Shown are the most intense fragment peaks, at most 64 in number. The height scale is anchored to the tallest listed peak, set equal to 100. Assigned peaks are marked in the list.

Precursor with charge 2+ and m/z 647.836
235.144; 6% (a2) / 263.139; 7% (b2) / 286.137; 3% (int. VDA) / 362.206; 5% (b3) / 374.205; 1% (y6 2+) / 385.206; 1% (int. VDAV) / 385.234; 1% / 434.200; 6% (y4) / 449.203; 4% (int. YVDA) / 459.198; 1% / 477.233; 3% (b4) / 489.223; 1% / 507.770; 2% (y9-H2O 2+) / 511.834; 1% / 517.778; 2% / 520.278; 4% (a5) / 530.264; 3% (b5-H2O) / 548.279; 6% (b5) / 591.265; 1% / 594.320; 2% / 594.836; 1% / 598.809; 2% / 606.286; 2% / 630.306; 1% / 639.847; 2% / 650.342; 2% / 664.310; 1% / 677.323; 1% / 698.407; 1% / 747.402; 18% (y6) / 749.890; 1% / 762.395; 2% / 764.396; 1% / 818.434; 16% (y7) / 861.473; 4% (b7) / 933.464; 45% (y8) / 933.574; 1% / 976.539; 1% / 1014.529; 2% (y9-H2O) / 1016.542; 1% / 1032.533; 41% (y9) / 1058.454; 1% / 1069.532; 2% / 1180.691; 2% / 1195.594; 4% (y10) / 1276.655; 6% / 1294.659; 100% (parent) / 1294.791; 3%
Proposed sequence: VYVDAVK[hydroxyisobutyryl]DSGR (prob. 0.90)
Modified residues: hydroxyisobutyrylation on K7 | Elemental formula: C56H91N15O20 | Theoretical neutral mass: 1293.6565 Da | Intensity explained: 86% | Protein match: Apolipoprotein A-I (Apoa1, Q00623) | Residues: 40-50 | Measured neutral mass: 1293.657 Da

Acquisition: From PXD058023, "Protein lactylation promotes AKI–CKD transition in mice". In terms of species, the sample is from Mus musculus. Experimental condition: material: kidney. Proteins were cut into peptides with trypsin. The data come from timsTOF Pro. The peak lists were processed by MaxQuant, which moves fragments of known charge to their 1+ m/z.